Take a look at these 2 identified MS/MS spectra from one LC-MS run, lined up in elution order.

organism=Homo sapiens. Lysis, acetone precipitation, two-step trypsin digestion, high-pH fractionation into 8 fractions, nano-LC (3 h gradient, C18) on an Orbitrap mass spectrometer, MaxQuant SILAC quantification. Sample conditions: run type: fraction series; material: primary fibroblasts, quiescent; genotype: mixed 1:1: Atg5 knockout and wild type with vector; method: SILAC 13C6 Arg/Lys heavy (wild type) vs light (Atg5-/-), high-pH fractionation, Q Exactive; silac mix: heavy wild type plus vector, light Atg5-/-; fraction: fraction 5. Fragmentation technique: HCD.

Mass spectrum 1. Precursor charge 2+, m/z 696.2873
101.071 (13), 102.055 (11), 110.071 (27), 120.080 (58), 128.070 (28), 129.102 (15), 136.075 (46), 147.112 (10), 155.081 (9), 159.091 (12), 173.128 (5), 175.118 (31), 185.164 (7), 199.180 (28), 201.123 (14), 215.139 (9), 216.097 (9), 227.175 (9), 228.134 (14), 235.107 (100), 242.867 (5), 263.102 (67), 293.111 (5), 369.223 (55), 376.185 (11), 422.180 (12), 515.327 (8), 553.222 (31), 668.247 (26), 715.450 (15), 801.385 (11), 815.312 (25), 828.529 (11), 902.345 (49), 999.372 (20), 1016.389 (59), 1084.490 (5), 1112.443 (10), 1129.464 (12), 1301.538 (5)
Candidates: {"DFLNSFDMSC(cam)R": 0.99}
Bonds covered: 8 of 10 | Measured neutral mass: 1390.560 Da
Fragment assignments:
175.12	y1+
422.18	y3+
553.22	y4+
668.25	y5+
815.31	y6+
902.35	y7+
1016.39	y8+
1129.46	y9+
263.10	b2+
376.19	b3+
1112.44	y9-NH3+
235.11	a2+
228.13	int LN
120.08	F immonium

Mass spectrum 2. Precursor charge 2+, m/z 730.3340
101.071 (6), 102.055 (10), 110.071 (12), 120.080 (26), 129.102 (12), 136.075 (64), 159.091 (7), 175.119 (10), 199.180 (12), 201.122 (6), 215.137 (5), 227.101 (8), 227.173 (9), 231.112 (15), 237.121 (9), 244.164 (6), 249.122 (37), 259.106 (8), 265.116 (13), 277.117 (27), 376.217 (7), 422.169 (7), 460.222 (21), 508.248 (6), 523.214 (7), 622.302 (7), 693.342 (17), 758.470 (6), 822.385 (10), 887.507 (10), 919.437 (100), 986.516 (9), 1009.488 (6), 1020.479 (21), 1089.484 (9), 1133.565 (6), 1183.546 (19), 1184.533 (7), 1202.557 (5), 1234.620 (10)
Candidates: {"EFYTPEAFNWR": 0.99}
Bonds covered: 7 of 10 | Measured neutral mass: 1458.653 Da
Fragment assignments:
175.12	y1+
622.30	y4+
693.34	y5+
822.39	y6+
919.44	y7+
460.22	y7++
1020.48	y8+
1183.55	y9+
277.12	b2+
259.11	b2-H2O+
422.17	b3-H2O+
523.21	b4-H2O+
102.06	a1+
249.12	a2+
227.10	int PE
237.12	int YT-CO
265.12	int YT
120.08	F immonium
136.08	Y immonium
159.09	W immonium